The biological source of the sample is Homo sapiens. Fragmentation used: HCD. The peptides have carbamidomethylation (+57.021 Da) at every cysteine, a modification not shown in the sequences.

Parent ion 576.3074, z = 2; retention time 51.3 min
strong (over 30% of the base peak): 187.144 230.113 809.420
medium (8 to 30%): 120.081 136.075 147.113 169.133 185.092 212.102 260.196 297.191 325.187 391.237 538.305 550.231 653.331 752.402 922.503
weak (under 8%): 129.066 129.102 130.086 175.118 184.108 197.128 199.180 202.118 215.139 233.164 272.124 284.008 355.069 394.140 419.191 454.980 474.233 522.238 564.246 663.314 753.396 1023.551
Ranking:
  GATIGVDFMIK, probability 0.99
Chemical formula: C52H86N12O15S; Share of listed intensity explained: 74%; From protein: Ras-related protein Rab-30 (RAB30, Q15771); Position in protein: 39-49; Protein's organism: Homo sapiens; Neutral mass: 1150.600 Da; Residues whose order the peaks leave open: G1-A2
Peak labels:
| m/z | ion |
|---|---|
| 120.081 | Imm-F |
| 129.066 | b2 |
| 129.102 | y1-H2O |
| 130.086 | y1-NH3 |
| 147.113 | y1 |
| 187.144 | int(TI-CO) |
| 197.128 | int(TI-H2O) |
| 202.118 | a3 |
| 212.102 | b3-H2O |
| 215.139 | int(TI) |
| 230.113 | b3 |
| 260.196 | y2 |
| 272.124 | int(GVD) |
| 325.187 | b4-H2O |
| 391.237 | y3 |
| 394.140 | int(DFM) |
| 419.191 | int(GVDF) |
| 538.305 | y4 |
| 653.331 | y5 |
| 752.402 | y6 |
| 809.420 | y7 |
| 922.503 | y8 |
| 1023.551 | y9 |